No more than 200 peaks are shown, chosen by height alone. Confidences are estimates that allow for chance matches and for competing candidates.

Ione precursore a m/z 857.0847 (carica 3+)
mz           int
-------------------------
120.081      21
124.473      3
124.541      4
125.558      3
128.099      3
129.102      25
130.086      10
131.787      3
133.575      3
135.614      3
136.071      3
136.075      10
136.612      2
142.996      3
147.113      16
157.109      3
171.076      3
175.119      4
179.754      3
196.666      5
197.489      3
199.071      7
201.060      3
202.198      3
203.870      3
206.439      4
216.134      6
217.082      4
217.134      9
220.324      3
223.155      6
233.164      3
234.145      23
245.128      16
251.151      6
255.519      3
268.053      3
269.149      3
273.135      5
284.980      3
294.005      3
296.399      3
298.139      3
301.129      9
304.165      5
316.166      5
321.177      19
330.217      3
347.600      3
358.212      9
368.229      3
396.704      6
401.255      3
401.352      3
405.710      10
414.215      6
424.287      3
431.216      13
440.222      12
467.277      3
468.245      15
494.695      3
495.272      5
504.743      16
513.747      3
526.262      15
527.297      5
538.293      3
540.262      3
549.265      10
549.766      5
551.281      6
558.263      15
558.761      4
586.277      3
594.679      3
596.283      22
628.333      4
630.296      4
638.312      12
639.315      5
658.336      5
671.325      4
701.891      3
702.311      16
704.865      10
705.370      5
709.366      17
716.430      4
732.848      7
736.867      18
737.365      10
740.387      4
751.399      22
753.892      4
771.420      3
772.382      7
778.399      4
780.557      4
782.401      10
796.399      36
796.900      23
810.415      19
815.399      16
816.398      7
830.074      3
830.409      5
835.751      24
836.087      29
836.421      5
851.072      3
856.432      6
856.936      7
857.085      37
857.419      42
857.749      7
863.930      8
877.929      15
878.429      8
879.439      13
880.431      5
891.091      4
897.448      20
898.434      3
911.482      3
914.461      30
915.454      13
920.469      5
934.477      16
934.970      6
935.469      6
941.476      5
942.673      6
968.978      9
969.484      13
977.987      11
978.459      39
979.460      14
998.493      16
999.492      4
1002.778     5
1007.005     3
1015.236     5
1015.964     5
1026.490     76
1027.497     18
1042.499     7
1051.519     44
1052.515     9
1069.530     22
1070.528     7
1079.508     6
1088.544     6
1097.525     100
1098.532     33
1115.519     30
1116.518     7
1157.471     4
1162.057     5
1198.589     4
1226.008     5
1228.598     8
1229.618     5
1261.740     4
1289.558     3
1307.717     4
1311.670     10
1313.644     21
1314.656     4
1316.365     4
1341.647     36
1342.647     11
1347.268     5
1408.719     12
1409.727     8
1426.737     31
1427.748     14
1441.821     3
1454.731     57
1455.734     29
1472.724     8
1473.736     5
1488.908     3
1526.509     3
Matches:
* RYFEITSEAPFLHYLSM[Oxidation]FSSK	secure, 99%
Theoretical neutral mass: 2568.2359 Da | Cleavages seen: 16 of 20 | Species: Homo sapiens | Residues whose order the peaks leave open: R1-E4, P10-F11
Ion assignments: b9 (1097.525), b8 (1026.490), b12 (1454.731), y9-CH4SO (1051.519), parent^3 M+1 (857.419), y8 (978.459), parent^3 (857.085), b11 (1341.647), b13^2 (796.399), b9 M+1 (1098.532), a12 (1426.737), y8-CH4SO (914.461), y9 (1115.519), b12 M+1 (1455.734), parent-CH4SO^3 M+1 (836.087), y1-H2O (129.102), parent-CH4SO^3 (835.751), b13^2 M+1 (796.900), y2 (234.145), b4 (596.283), a9 (1069.530), y7-CH4SO (751.399), a11 (1313.644), immonium F (120.081), b7 (897.448), y3 (321.177), b6 (810.415), b8 M+1 (1027.497), y12^2 (736.867), b5 (709.366), a8 (998.493), b8-H2O^2 (504.743), y7 (815.399), b15^2 (934.477), y1 (147.113), y6 (702.311), internal PF (245.128), y9^2 (558.263), y4 (468.245), y9-CH4SO^2 (526.262), b14^2 (877.929), a12 M+1 (1427.748), y8 M+1 (979.460), b16-NH3^2 (969.484), b7-H2O (879.439), internal EITS (431.216), y12-CH4SO (1408.719), b7-H2O^2 (440.222), y6-CH4SO (638.312), b11 M+1 (1342.647), b16^2 (977.987), y1-NH3 (130.086), y12^2 M+1 (737.365), y12-CH4SO^2 (704.865), b6^2 (405.710), y11-CH4SO (1311.670), immonium Y (136.075), b9^2 (549.265), y9-CH4SO M+1 (1052.515), internal HY (301.129), internal PFL (358.212), b16-H2O^2 (968.978), internal PF-CO (217.134), y10 (1228.598), b14^2 M+1 (878.429), y12-CH4SO M+1 (1409.727), y12 (1472.724), y13^2 (772.382), parent^3 M+2 (857.749), b17-H2O^2 (1042.499), y9 M+1 (1116.518), a9 M+1 (1070.528), internal SE-H2O (199.071), y7 M+1 (816.398), internal LHY (414.215), b9-H2O (1079.508), b6-H2O^2 (396.704), internal LH-CO (223.155), internal LH (251.151), y2-H2O (216.134), y5-CH4SO (551.281), y12-CH4SO^2 M+1 (705.370), internal PFLHY (658.336), y12 M+1 (1473.736), y6-CH4SO M+1 (639.315), internal HY-CO (273.135), b9^2 M+1 (549.766), parent-CH4SO^3 M+2 (836.421), internal PFLH (495.272), internal LHYL (527.297), internal APF (316.166), y9^2 M+1 (558.761), y13-CH4SO^2 (740.387), a11 M+1 (1314.656), b11^2 (671.325), internal SE (217.082), a8 M+1 (999.492), internal PFLHYL (771.420), internal EAP (298.139), b9-H2O^2 (540.262), b8^2 (513.747)

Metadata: The material is from Homo sapiens. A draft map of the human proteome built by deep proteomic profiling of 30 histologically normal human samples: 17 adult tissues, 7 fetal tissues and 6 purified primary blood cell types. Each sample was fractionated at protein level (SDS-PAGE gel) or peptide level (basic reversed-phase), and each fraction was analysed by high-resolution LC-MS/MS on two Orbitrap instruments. Recorded for this sample: clinical group: histologically normal; time: adult; material: natural killer cells; extract: basic reversed-phase peptide fractionation; method: basic reversed-phase fractionation, LTQ Orbitrap Elite; fraction: 01. Note that fragmentation was by HCD.